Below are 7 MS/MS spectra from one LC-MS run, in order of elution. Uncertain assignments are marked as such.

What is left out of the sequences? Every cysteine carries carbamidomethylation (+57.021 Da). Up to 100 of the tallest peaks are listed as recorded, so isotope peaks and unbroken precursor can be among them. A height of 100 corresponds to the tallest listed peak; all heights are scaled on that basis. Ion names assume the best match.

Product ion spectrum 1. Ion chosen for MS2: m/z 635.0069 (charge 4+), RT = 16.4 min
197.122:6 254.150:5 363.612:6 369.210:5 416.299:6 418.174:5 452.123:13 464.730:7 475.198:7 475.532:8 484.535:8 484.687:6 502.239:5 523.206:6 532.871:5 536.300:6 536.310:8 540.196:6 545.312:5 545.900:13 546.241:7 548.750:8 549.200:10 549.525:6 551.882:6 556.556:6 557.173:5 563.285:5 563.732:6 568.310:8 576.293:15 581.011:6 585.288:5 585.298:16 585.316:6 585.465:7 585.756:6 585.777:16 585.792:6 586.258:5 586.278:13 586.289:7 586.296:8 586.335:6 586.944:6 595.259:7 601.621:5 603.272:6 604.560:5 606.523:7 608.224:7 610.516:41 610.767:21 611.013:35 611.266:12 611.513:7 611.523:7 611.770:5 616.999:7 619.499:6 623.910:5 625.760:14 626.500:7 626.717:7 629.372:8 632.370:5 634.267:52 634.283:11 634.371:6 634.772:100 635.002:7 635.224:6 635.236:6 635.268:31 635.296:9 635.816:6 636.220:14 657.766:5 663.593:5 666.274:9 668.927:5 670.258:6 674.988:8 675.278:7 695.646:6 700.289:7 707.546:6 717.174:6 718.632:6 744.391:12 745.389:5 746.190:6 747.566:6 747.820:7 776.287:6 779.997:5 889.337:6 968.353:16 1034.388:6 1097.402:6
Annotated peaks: none
Rank 1: no reliable match

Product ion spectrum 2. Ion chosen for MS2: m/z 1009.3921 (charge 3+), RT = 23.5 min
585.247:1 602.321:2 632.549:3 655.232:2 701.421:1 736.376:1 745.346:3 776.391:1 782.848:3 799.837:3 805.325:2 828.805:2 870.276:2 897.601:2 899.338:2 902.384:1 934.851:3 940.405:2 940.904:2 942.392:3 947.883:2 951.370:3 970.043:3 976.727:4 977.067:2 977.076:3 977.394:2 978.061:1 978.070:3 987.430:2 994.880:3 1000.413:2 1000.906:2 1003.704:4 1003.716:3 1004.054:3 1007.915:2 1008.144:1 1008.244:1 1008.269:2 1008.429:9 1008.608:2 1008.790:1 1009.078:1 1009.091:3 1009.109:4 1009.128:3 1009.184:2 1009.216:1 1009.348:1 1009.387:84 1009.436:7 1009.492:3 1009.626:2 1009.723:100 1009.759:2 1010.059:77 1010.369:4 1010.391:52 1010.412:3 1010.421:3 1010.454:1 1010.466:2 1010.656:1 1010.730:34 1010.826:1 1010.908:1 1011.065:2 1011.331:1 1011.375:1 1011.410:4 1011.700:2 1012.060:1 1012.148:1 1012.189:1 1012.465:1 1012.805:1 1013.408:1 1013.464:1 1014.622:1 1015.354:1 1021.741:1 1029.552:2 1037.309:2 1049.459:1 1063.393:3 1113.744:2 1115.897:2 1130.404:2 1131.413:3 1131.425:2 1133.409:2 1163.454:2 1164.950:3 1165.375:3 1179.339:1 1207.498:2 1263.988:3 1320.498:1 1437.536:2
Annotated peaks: none
Rank 1: unknown

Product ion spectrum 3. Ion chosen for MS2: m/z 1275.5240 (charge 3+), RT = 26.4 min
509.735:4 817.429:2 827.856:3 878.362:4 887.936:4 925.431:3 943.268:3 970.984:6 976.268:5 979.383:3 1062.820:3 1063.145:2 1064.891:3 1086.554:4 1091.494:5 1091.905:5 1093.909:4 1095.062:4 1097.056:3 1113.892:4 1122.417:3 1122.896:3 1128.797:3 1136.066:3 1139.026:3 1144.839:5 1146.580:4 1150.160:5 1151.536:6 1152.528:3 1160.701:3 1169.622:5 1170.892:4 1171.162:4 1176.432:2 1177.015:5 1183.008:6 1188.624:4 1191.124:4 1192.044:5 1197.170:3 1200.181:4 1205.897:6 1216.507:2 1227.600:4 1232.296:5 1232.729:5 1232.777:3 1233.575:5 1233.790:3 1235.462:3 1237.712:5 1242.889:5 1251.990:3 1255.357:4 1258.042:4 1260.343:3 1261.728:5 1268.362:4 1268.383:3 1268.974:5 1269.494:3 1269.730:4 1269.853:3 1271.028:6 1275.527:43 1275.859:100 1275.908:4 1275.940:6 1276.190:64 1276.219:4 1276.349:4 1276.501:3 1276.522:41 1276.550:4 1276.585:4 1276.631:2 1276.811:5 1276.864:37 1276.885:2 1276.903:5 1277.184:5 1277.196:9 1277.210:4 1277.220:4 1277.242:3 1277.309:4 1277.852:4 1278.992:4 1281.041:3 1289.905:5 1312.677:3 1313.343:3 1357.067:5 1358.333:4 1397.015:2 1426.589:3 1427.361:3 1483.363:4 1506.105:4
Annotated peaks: none
Rank 1: none found

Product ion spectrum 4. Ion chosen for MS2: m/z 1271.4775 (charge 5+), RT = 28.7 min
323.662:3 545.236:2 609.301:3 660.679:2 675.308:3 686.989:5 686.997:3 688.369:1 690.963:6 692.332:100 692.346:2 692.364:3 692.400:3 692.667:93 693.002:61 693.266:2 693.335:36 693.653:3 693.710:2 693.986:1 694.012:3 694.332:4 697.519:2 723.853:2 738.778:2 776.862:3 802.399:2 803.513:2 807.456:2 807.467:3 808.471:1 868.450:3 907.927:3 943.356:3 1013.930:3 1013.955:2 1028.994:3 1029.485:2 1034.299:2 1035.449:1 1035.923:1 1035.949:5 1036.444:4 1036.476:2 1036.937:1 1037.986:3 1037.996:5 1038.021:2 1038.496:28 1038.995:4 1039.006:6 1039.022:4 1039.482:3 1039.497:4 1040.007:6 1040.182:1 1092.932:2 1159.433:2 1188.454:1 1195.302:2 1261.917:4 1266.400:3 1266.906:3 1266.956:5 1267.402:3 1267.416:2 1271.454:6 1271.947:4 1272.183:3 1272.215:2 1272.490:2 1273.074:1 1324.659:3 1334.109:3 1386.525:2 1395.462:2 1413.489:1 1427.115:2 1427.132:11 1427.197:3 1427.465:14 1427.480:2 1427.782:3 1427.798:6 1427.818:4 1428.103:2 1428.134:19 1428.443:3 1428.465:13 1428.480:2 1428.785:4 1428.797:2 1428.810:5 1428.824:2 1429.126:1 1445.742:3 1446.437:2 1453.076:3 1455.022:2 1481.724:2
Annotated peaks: none
Rank 1: unidentified

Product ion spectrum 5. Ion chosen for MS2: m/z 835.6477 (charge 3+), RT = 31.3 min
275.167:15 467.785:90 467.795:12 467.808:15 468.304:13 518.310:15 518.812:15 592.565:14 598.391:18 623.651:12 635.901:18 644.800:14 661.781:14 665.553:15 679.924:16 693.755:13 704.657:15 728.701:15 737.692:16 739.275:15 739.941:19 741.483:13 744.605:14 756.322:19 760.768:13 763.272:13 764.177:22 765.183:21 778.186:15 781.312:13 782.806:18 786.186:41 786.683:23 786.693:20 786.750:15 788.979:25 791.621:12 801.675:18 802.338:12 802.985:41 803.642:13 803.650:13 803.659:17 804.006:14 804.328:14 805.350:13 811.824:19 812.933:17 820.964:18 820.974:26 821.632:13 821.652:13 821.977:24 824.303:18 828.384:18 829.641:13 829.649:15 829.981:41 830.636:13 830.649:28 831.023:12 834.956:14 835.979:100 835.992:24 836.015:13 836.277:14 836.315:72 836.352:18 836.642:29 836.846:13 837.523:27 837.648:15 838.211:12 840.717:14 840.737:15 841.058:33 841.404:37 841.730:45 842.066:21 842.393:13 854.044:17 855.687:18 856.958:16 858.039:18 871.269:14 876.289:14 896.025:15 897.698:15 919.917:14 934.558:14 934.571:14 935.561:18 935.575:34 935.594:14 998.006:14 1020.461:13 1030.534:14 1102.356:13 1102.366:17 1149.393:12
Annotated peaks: none
Rank 1: not identified

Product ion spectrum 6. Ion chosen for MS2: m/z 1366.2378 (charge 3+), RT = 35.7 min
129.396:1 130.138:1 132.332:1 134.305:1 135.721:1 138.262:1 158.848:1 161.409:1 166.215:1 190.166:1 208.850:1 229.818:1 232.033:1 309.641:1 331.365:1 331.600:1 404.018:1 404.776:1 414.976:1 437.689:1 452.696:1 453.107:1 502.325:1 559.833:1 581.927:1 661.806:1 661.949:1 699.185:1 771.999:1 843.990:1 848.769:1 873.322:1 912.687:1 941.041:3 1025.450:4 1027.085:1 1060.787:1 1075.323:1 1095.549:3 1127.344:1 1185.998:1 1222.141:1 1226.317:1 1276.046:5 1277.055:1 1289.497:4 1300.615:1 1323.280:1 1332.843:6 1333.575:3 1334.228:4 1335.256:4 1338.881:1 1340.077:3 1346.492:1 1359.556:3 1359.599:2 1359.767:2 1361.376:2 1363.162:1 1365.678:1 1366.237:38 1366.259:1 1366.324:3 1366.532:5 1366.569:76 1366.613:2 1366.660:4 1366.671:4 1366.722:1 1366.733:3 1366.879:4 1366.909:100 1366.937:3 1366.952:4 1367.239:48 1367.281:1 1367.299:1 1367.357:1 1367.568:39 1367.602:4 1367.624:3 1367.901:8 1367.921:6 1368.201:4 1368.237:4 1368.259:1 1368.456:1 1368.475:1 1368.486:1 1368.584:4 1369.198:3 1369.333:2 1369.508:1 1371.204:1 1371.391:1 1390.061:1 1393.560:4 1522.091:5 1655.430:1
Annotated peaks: none
Rank 1: no reliable match

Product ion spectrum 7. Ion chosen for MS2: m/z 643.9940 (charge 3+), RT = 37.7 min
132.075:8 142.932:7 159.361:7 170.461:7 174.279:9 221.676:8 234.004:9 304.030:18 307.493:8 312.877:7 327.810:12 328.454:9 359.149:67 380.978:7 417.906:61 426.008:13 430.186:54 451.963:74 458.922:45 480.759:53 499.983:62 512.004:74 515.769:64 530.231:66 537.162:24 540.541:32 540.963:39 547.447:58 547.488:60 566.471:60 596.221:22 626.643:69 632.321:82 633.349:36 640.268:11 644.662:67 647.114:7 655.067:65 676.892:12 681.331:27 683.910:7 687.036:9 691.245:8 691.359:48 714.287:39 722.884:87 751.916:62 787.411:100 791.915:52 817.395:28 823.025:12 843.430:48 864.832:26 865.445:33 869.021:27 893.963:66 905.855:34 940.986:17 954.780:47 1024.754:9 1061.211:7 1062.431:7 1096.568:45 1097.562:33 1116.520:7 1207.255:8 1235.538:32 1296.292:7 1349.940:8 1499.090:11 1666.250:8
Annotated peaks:
359.149	b3
430.186	b4
633.349	y5-NH3
817.395	b8-NH3
843.430	y14 2+
893.963	y15 2+
1096.568	y8
1097.562	y8 isotope
Rank 1: [Acetyl]-TTNAGPLHPYWPQHLR
Estimated probability: 25%
Not ruled out: -

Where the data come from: Organism of origin: Homo sapiens. The proteins underwent trypsin digestion.